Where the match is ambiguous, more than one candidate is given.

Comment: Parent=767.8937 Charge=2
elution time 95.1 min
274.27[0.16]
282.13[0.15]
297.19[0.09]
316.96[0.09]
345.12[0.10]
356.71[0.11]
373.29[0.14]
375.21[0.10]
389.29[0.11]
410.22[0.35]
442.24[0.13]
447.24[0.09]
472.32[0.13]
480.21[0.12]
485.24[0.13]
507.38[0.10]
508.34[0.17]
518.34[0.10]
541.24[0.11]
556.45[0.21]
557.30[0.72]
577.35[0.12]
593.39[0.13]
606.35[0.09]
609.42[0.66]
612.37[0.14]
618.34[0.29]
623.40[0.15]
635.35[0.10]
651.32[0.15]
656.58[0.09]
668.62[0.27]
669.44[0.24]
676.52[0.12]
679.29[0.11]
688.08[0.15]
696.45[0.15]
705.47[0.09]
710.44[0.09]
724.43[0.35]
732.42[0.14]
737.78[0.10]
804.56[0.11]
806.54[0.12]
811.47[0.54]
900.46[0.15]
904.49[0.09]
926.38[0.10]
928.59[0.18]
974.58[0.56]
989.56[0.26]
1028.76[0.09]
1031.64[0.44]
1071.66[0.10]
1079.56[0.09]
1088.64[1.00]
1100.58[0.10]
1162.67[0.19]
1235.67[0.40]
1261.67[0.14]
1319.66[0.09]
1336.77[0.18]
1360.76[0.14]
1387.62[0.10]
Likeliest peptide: TPTFGGYSDHVVVR, high
PTMs: none; Theoretical neutral mass: 1533.7576 Da; Precursor mass error: +9.9 ppm; Intensity explained: 47%; Cleavages seen: 11 of 13; Observed mass: 1533.773 Da; Order not fixed by the main ion series: T1-P2, S8-D9
Fragment ions:
- y(2), 274.27
- y(3), 373.29
- y(4), 472.32
- y(5), 609.42
- y(7), 811.47
- y(8), 974.58
- y(9), 1031.64
- y(10), 1088.64
- y(11), 1235.67
- y(11)++, 618.34
- y(12), 1336.77
- b(4), 447.24
- b(9), 926.38
- b(11), 1162.67
- b(12), 1261.67
- b(13), 1360.76
- b(3)-H2O, 282.13
- a(7), 696.45
- b(7) or y(6), 724.43

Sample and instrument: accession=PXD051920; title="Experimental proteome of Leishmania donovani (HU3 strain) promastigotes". The sample is from Leishmania donovani. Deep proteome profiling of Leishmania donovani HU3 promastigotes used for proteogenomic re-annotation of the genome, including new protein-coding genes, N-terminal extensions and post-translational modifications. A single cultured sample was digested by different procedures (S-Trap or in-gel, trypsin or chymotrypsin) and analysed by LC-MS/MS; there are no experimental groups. Mid-log promastigotes lysed in SDS/urea buffer; S-Trap trypsin digestion or short-run SDS-PAGE in-gel digestion with trypsin or chymotrypsin; C18 desalting; nanoLC (180 min gradient, C18) on LTQ-Orbitrap Velos Pro, top-20 DDA with dynamic exclusion. The sample: strain: HU3; material: promastigote cells; time: mid-logarithmic growth phase; medium: RPMI with 10% fetal bovine serum and hemin. The protease used was trypsin. Measured on LTQ Orbitrap Velos. MS2 resolution: low (0.5 m/z tolerance).